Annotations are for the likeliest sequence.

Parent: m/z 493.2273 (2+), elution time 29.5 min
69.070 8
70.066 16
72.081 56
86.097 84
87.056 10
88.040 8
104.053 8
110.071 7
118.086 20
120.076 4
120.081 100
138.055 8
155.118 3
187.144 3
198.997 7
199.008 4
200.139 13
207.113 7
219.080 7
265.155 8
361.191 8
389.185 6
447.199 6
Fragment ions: y1 118.086; y2 265.155; b2 219.080; b4 389.185; a4 361.191; imm. V 72.081; imm. L/I 86.097; imm. N 87.056; imm. M 104.053; imm. F 120.081
Peptide: AM[Oxidation]GIMNSFV, 0.60; else none of these, 0.40
Neutral mass: 984.440 Da

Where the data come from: The biological source of the sample is Homo sapiens. Sample conditions: material: neutrophil extracellular trap proteins (nuclease-released); treatment: PMA (phorbol 12-myristate 13-acetate); dose: 50 nM; time: 4 h stimulation; medium: RPMI 1640 with 2% human AB serum. The peptides result from digestion with trypsin. Spectra were acquired on Q Exactive.